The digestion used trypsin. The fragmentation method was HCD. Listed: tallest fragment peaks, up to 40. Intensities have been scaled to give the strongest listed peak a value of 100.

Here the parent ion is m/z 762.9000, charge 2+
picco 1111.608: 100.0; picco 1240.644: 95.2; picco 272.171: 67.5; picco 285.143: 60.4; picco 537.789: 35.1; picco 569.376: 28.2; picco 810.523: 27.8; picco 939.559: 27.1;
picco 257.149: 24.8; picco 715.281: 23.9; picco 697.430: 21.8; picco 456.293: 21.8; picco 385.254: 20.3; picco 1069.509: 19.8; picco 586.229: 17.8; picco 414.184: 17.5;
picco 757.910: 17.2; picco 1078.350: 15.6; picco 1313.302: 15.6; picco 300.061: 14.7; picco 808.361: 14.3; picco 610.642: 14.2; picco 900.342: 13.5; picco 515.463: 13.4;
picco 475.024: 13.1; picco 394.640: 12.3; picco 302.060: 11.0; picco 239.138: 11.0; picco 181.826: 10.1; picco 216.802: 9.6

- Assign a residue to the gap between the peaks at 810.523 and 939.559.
  The gap is 129.036, which matches glutamate (E), residue mass 129.043.

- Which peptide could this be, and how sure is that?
  (+42.01)-LEEGDELQLAIPR, probability 99%

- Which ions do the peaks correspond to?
  - y10+, 1111.608
- y11+, 1240.644
- y2+, 272.171
- b2+, 285.143
- y5+, 569.376
- y7+, 810.523
- y8+, 939.559
- a2+, 257.149
- b6+, 715.281
- y6+, 697.430
- y4+, 456.293
- y3+, 385.254
- b9+, 1069.509
- b5+, 586.229
- b3+, 414.184

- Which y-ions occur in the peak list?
  y2, y3, y4, y5, y6, y7, y8, y10 and y11.

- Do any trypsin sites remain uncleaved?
  No missed sites.